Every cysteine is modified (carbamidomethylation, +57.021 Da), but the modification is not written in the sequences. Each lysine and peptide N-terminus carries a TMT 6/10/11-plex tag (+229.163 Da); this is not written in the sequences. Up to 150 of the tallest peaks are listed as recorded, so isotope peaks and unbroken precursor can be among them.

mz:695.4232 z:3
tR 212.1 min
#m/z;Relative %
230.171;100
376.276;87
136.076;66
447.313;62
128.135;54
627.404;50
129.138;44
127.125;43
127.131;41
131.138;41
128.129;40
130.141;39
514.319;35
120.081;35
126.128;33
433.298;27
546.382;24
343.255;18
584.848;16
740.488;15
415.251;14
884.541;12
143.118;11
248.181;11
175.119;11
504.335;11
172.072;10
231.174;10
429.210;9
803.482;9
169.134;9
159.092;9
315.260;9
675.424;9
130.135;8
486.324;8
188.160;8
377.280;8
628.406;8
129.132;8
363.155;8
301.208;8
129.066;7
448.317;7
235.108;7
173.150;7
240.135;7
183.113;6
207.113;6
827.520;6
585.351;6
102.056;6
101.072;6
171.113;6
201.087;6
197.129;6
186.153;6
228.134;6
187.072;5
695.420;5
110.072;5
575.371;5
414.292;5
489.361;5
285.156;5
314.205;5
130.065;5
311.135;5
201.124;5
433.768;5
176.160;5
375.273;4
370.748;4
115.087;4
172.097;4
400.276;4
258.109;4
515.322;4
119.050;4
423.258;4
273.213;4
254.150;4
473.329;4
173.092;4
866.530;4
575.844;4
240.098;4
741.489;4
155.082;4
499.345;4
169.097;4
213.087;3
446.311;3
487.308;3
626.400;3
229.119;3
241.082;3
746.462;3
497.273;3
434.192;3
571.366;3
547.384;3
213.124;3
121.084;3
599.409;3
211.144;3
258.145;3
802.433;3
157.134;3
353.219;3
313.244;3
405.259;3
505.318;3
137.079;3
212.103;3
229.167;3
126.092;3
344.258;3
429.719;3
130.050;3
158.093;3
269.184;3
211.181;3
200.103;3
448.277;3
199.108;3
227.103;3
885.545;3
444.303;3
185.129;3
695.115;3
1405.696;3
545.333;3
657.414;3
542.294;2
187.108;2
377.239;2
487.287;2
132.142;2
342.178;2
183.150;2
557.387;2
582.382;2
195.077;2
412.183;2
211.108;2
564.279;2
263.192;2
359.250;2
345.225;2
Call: ANVLISGLNGLGAEVAK
Confidence: 0.99
Mods: only the fixed ones
Matched intensity: 61%
Protein: Ubiquitin-activating enzyme E1 C-terminal domain-containing protein (EMIHUDRAFT_425780, R1E3F1)
Species: Emiliania huxleyi
Observed mass: 2083.248 Da
Stretches of unproven order: L8-L11
Fragment matches: 102.056 imm(E) | 126.128 reporter ion | 127.125 reporter ion | 127.131 reporter ion | 128.129 reporter ion | 128.135 reporter ion | 129.132 reporter ion | 129.138 reporter ion | 130.135 reporter ion | 130.141 reporter ion | 131.138 reporter ion | 132.142 reporter ion iso1 | 228.134 internal GLG | 230.171 cleaved tag | 231.174 cleaved tag iso1 | 240.098 internal GAE-H2O | 240.135 internal ISG-H2O | 258.109 internal GAE | 258.145 internal ISG | 273.213 a1 | 285.156 internal GLN | 301.208 b1 | 314.205 internal LIS | 342.178 internal GLNG | 359.250 y1-NH3 | 376.276 y1 | 377.280 y1 iso1 | 415.251 b2 | 447.313 y2 | 448.317 y2 iso1 | 486.324 a3 | 514.319 b3 | 515.322 b3 iso1 | 546.382 y3 | 547.384 y3 iso1 | 599.409 a4 | 627.404 b4 | 628.406 b4 iso1 | 657.414 y4-H2O | 675.424 y4 | 695.420 precursor^3 | 740.488 b5 | 741.489 b5 iso1 | 746.462 y5 | 803.482 y6 | 827.520 b6 | 866.530 b7-H2O | 884.541 b7 | 885.545 b7 iso1

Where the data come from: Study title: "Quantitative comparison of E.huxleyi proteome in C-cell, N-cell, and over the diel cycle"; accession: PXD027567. The biological source of the sample is Emiliania huxleyi. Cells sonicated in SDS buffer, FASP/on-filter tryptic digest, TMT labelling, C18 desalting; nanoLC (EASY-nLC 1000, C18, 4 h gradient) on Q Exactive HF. The peptides come from proteins digested with trypsin. Instrument and fragmentation method: Q Exactive HF, HCD.